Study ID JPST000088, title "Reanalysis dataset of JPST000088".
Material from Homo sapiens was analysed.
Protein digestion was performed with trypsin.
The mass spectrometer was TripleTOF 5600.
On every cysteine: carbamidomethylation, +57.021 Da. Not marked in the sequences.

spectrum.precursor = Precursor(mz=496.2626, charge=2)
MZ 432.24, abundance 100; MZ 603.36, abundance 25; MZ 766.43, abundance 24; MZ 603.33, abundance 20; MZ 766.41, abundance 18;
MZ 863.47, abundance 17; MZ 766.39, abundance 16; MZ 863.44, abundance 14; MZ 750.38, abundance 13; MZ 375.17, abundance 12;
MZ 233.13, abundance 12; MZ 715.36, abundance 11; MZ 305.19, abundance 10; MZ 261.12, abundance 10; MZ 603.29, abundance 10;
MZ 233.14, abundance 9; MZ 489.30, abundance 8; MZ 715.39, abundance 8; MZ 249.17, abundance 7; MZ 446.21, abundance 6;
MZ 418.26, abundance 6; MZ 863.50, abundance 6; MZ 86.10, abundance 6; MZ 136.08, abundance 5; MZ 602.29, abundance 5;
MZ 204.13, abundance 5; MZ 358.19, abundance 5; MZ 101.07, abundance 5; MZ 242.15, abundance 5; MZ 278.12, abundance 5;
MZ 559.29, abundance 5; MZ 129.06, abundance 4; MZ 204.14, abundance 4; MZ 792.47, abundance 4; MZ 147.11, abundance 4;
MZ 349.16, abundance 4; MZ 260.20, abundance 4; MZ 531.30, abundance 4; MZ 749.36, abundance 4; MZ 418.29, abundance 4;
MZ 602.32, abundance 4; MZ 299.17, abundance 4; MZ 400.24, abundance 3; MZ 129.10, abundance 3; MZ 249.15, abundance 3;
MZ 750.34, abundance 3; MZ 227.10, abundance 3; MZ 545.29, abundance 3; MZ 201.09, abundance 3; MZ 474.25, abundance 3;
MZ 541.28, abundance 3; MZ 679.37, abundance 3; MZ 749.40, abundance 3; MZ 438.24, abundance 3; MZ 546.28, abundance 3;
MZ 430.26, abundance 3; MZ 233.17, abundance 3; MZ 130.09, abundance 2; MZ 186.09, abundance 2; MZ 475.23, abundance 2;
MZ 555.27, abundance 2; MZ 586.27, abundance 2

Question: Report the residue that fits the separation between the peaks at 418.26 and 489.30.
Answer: Gap of 71.04 observed, consistent with residue mass 71.04 for alanine (A).

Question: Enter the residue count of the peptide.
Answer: 10 residues long.

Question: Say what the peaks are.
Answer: 147.11 is y1 +K, 305.19 is y3 +TG, 418.26 is y4 +L, 489.30 is y5 +A, 603.36 is y6 +N, 766.41 is y7 +Y, 863.47 is y8 +P, 432.24 is y8(2+), 129.06 is b2 +GA, 129.10 is y1-18, 130.09 is y1-17, 101.07 is a2, 186.09 is internal-NA, 233.13 is internal-PY-28, 261.12 is internal-PY, 299.17 is internal-NAL, 375.17 is internal-PYN, 446.21 is internal-APYN, 559.29 is internal-PYNAL, 86.10 is L/I immonium, 136.08 is Y immonium

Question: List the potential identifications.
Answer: GAPYNALTGK
Probability: 99%